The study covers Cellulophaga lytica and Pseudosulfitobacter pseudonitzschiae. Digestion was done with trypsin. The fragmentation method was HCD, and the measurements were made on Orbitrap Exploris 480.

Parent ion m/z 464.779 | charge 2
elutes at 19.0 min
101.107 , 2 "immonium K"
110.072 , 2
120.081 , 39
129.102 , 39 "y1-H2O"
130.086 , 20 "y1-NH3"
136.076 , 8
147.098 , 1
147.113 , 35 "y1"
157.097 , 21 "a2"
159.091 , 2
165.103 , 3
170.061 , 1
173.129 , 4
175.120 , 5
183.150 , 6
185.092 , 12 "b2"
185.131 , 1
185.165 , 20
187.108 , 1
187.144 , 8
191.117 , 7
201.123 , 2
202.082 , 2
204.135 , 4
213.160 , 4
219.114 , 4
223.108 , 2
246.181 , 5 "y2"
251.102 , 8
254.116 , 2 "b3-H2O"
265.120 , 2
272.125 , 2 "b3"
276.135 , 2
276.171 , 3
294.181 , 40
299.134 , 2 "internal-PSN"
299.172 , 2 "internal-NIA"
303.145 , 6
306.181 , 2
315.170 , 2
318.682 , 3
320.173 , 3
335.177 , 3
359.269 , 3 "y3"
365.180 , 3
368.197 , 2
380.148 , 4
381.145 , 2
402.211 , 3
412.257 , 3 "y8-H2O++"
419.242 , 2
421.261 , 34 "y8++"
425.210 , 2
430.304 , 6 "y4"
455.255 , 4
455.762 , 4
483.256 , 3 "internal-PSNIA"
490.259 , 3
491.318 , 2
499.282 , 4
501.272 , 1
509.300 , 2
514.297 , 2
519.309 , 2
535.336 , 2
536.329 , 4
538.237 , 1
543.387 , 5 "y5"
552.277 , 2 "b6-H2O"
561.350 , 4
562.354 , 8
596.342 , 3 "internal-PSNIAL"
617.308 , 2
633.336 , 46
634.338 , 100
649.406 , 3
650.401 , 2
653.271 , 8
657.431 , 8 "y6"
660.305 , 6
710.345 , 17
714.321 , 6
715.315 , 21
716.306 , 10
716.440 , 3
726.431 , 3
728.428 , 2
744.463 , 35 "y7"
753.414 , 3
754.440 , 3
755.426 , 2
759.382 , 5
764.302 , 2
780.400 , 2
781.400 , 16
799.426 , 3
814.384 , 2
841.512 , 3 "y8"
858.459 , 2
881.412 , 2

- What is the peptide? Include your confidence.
  SPSNIALVK
Match confidence: 99%

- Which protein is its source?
  diphosphomevalonate decarboxylase (Celly_0839, F0RCY4, Cellulophaga lytica), residues 24 to 32.

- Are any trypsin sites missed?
  Missed sites: 0.

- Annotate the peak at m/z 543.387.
  At m/z 543.387 the ion is y5, which denotes the last 5 residues (IALVK), charge 1+.